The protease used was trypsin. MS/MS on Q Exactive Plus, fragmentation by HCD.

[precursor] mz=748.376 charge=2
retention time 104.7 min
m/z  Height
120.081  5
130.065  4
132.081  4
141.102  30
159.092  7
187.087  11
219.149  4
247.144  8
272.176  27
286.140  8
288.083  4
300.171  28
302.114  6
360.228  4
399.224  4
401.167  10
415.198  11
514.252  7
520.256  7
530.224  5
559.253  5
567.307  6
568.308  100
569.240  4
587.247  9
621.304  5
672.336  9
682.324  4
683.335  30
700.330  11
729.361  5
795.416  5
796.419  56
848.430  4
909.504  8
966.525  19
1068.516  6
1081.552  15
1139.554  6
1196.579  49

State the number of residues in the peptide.
13 residues long.

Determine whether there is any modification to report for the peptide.
Yes. Modification list: a heavy SILAC label on R13.

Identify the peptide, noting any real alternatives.
LWDDGIIDPANTR(+10.01)
Probability: 99%

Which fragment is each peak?
568.308 [y5]; 796.419 [y7]; 1196.579 [y11]; 683.335 [y6]; 300.171 [b2]; 272.176 [a2]; 966.525 [y9]; 1081.552 [y10]; 415.198 [b3]; 700.330 [b6]; 401.167 [int DDGI]; 672.336 [a6]; 587.247 [b5]; 909.504 [y8]; 286.140 [int DGI]; 159.092 [imm. W]; 302.114 [int WD]; 530.224 [b4]; 559.253 [a5]; 682.324 [b6-H2O]; 288.083 [int DDG]; 399.224 [int DGII]; 569.240 [b5-H2O]

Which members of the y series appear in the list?
y5, y6, y7, y8, y9, y10 and y11.

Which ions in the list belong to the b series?
b2, b3, b4, b5 and b6.